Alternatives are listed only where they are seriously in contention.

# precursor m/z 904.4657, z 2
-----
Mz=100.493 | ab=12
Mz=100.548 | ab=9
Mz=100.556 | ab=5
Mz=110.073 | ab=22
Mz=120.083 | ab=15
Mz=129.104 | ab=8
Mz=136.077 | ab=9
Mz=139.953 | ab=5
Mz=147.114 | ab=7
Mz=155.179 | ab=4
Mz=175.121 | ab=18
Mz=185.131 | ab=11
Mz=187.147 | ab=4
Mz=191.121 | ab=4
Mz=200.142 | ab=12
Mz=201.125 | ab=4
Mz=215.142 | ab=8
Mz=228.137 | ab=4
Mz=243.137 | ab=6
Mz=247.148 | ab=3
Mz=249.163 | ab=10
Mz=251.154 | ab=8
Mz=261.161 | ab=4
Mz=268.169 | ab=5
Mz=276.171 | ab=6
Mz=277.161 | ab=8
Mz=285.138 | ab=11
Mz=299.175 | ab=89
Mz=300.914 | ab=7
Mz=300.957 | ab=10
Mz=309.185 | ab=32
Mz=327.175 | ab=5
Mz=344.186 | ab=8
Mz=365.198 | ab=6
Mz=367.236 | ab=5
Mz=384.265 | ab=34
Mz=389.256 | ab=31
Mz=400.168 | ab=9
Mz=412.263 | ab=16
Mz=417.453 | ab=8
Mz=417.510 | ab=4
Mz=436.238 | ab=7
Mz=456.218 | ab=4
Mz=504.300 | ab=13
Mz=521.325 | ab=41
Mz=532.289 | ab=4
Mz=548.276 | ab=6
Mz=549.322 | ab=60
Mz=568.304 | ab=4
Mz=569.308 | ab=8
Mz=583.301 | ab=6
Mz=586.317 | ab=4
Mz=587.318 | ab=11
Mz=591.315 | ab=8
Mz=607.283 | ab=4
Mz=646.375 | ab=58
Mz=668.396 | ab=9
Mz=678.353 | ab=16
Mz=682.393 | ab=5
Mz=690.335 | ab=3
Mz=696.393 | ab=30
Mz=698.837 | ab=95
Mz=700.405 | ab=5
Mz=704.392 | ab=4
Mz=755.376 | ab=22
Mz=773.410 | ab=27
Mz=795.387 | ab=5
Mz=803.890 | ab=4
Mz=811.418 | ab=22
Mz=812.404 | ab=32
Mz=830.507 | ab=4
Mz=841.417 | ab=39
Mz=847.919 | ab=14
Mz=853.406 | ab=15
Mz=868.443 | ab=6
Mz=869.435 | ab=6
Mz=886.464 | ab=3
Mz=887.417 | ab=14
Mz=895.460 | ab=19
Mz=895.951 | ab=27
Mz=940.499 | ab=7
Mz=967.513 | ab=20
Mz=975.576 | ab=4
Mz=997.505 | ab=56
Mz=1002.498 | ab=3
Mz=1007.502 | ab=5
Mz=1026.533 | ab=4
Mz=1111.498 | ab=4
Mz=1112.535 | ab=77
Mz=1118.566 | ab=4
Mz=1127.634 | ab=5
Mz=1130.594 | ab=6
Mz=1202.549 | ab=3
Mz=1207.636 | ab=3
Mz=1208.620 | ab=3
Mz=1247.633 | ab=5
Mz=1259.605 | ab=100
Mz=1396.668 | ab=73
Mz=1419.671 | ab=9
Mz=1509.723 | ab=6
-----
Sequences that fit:
1) LANIHFDGVYSSDLTR [almost certain]
PTMs: none
Precursor mass error: +14.8 ppm
Measured neutral mass: 1806.917 Da
Residues the ladder does not order: S12-D13
Annotated peaks: 175.121 is y1 +R | 276.171 is y2 +T | 389.256 is y3 +L | 591.315 is y5 +SD | 678.353 is y6 +S | 841.417 is y7 +Y | 997.505 is y9 +GV | 1112.535 is y10 +D | 1259.605 is y11 +F | 1396.668 is y12 +H | 698.837 is y12++ | 755.376 is y13++ +I | 812.404 is y14++ +N | 847.919 is y15++ +A | 185.131 is b2 +LA | 299.175 is b3 +N | 412.263 is b4 +I | 549.322 is b5 +H | 696.393 is b6 +F | 811.418 is b7 +D | 868.443 is b8 +G | 967.513 is b9 +V | 1419.671 is b13 | 803.890 is y14-NH3++ | 532.289 is b5-NH3 | 384.265 is a4 | 521.325 is a5 | 668.396 is a6 | 895.460 is precursor-H2O++ | 895.951 is precursor-NH3++ | 187.147 is internal LT-CO | 200.142 is internal NI-CO | 215.142 is internal LT | 228.137 is internal NI | 251.154 is internal IH | 285.138 is internal HF | 365.198 is internal NIH | 400.168 is internal HFD | 436.238 is internal ANIH | 110.073 is immonium H | 120.083 is immonium F | 136.077 is immonium Y

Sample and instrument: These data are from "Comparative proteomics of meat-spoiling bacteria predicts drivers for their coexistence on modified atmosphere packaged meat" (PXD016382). Sample details: material: bacterial cells; medium: meat simulation medium; time: exponential growth phase. The proteins underwent trypsin digestion. The instrument was Q Exactive HF-X, and the fragmentation method was HCD.